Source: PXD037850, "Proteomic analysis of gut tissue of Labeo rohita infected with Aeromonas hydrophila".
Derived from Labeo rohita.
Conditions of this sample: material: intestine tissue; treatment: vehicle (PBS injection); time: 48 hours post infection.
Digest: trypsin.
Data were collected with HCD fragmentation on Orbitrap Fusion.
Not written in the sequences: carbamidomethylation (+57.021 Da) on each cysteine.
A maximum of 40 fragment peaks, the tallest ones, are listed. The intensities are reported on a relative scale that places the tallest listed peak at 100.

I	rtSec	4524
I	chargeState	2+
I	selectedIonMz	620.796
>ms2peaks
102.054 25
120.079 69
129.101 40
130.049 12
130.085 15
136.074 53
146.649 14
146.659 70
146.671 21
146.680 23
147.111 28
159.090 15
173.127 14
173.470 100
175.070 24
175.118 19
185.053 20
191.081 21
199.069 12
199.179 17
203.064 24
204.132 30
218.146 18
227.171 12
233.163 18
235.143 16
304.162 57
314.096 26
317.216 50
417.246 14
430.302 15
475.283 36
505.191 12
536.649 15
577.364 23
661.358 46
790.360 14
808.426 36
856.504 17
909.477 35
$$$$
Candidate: DSETFWGSIAK 99%
Calculated mass: 1239.5772 Da
Backbone bonds with an ion: 7 of 10
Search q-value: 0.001
Protein: Wings apart-like protein homolog (ROHU_036251, A0A498NCJ1)
Location: 31-41
Taxon: Labeo rohita
Measured neutral mass: 1239.577 Da
Ion assignments: 102.05: imm(E), 120.08: imm(F), 129.10: y1-H2O, 130.09: y1-NH3, 147.11: y1, 159.09: imm(W), 175.07: a2, 185.05: b2-H2O, 203.06: b2, 218.15: y2, 314.10: b3-H2O, 475.28: y5, 661.36: y6, 808.43: y7, 909.48: y8